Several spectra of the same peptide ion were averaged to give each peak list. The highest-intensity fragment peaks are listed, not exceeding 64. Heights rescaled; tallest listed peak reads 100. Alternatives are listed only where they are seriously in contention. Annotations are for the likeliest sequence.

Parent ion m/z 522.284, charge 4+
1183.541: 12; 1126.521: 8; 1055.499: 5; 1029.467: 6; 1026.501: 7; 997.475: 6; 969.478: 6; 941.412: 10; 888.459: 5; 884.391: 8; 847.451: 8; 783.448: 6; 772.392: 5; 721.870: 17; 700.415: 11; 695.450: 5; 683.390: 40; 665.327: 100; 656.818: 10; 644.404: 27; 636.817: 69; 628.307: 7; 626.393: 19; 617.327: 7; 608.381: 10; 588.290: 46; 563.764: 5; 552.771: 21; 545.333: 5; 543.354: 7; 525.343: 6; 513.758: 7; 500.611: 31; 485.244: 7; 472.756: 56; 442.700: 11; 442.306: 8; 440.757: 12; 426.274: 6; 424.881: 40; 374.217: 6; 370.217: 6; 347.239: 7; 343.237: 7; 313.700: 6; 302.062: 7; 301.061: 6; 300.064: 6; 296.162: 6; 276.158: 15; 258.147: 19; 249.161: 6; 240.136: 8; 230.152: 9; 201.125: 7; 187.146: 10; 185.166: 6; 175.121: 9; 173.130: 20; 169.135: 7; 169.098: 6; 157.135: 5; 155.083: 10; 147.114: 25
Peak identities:
147.114 y1
155.083 int GP
169.098 int PA
173.130 int VT-CO
201.125 int VT
230.152 b2
258.147 y2-H2O
276.158 y2
313.700 b6-H2O 2+
343.237 b3
424.881 y11 3+
442.306 b4
525.343 b5-H2O
543.354 b5
552.771 y9 2+
588.290 y10 2+
617.327 y5
626.393 b6-H2O
628.307 y11-NH3 2+
636.817 y11 2+
644.404 b6
656.818 y12-NH3 2+
665.327 y12 2+
721.870 y13 2+
772.392 y14 2+
888.459 y7
Best match: TKIVTTLGPATDRDNNLEK
ID confidence: confident
Mods: none | Calculated mass: 2085.1066 Da | Intensity explained: 58% | Source protein: Pyruvate kinase II (pykA, P21599) | Taxon: Escherichia coli | Order not shown by the fragments: T1-K2, T11-D12, R13-D14, N15-L17

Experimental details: Source organism: Escherichia coli. Fragmentation by HCD.